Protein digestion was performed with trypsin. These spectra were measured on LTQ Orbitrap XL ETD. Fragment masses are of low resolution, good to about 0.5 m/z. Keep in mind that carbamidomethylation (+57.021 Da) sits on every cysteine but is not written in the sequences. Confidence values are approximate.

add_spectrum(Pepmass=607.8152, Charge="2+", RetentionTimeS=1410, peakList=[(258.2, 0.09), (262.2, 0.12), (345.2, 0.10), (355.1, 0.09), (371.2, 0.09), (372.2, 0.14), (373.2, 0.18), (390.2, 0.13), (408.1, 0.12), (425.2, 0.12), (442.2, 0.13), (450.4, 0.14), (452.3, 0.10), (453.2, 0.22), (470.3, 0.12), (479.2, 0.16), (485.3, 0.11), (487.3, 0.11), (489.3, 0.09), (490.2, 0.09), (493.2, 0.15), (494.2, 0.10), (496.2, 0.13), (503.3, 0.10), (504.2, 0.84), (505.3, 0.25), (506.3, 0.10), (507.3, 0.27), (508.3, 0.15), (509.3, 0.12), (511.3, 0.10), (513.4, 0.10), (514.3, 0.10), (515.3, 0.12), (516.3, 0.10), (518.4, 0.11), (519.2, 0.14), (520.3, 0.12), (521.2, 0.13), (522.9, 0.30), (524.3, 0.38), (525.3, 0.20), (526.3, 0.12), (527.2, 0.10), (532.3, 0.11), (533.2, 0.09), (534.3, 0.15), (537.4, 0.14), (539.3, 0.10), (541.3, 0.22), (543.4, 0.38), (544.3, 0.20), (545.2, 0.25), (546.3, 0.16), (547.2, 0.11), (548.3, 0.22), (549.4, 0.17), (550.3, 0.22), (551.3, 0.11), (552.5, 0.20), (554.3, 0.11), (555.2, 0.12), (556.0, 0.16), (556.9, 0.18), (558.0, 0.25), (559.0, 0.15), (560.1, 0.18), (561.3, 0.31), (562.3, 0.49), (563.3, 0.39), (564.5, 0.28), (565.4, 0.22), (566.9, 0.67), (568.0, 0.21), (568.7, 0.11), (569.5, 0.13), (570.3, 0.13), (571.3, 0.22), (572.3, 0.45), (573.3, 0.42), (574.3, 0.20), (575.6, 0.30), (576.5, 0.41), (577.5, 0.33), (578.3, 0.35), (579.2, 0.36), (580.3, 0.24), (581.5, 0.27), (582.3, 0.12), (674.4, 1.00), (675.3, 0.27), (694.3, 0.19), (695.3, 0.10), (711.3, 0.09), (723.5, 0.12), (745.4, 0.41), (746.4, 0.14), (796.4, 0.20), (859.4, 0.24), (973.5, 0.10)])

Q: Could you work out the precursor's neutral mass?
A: 1213.616 Da; that is (m/z − 1.00728) times 2.

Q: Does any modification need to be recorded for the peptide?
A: Nope.

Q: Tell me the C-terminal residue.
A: Arginine, written R.

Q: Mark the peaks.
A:
- y2, 262.2
- y3, 390.2
- y4, 504.2
- y6, 674.4
- y7, 745.4
- y8, 859.4
- y9, 973.5
- b5, 470.3
- b6, 541.3
- b8, 711.3
- b5-H2O, 452.3
- b5-NH3, 453.2
- a5, 442.2
- y4 isotope, 505.3
- y6 isotope, 675.3
- y7 isotope, 746.4

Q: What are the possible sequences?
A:
1. VAANNAAVNQSR | 99%